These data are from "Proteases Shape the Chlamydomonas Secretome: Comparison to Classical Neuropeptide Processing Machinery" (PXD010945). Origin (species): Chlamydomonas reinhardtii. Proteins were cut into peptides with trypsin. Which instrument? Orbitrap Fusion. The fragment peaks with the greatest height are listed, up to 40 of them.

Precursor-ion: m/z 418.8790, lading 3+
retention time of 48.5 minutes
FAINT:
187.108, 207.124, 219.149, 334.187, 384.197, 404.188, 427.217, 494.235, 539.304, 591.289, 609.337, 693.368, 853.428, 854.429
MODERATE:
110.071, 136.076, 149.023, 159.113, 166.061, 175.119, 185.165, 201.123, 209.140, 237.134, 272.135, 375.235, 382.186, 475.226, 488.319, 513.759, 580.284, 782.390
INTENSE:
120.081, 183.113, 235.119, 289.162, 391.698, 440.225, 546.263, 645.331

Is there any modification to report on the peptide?
No modifications to list.

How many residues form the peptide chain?
The peptide has 11 residues.

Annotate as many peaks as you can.
175.119: y1 +R | 289.162: y2 +N | 404.188: y3 +D | 475.226: y4 +A | 546.263: y5 +A | 645.331: y6 +V | 782.390: y7 +H | 391.698: y7++ | 440.225: y8++ +P | 513.759: y9++ +F | 272.135: y2-NH3 | 201.123: a2 | 207.124: int. PH-CO | 209.140: int. HV-CO | 235.119: int. PH | 237.134: int. HV | 334.187: int. PHV | 382.186: int. FPH | 591.289: int. PHVAAD | 110.071: immonium H | 120.081: immonium F

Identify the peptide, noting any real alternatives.
EVFPHVAADNR 99%

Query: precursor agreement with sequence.
The calculated value is m/z 418.8790, and the resulting error is -0.1 ppm.

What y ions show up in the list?
y1, y2, y3, y4, y5, y6, y7, y8 and y9.